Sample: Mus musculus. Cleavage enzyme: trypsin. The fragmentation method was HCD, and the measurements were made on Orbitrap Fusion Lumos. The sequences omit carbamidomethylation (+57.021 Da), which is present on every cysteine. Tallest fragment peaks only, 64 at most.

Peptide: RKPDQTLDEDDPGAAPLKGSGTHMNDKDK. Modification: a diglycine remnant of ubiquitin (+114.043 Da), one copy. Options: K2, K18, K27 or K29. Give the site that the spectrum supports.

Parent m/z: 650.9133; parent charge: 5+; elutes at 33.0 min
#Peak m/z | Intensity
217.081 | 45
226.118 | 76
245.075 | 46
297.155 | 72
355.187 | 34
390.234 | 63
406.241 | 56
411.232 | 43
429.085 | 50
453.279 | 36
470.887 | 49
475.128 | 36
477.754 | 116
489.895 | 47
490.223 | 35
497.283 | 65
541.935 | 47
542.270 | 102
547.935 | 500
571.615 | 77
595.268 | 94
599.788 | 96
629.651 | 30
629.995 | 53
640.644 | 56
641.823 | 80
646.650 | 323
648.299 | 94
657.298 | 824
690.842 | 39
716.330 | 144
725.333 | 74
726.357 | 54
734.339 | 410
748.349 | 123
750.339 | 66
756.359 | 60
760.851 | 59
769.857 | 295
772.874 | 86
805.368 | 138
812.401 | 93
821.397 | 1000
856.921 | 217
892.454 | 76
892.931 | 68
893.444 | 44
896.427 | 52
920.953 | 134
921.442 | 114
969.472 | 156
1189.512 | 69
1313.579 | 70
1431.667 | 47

y11^2+ at 595.268, y6 at 750.339 and y11 at 1189.512 can be explained by K18 but not by K27. K18, not K29, is consistent with y11^2+ at 595.268, y6 at 750.339 and y11 at 1189.512. Ion(s) y14^3+ at 547.935, b11^2+ at 657.298 and y14^2+ at 821.397: match for K18, no match for K2. Modified at K18: RKPDQTLDEDDPGAAPLK(+114.04)GSGTHMNDKDK.

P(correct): 0.99
Interpreted peaks: 217.081 = internal DE-28, 226.118 = internal PGA, 245.075 = internal DE, 297.155 = internal PGAA, 355.187 = b6-17^2+, 390.234 = y3, 411.232 = b7-18^2+, 453.279 = internal PLK(+114.04), 470.887 = b12^3+, 475.128 = internal DEDD, 477.754 = b8^2+, 489.895 = b13^3+, 497.283 = b4, 542.270 = b9^2+, 547.935 = y14^3+, 571.615 = y15^3+, 595.268 = y11^2+, 599.788 = b10^2+, 646.650 = y18^3+, 648.299 = b11-18^2+, 657.298 = b11^2+, 716.330 = y12^2+, 725.333 = b13-18^2+, 734.339 = b13^2+, 750.339 = y6, 760.851 = b14-18^2+, 769.857 = b14^2+, 772.874 = y13^2+, 805.368 = b15^2+, 812.401 = y14-18^2+, 821.397 = y14^2+, 856.921 = y15^2+, 892.454 = y16^2+, 920.953 = y17^2+, 969.472 = y18^2+, 1189.512 = y11, 1313.579 = b11, 1431.667 = y12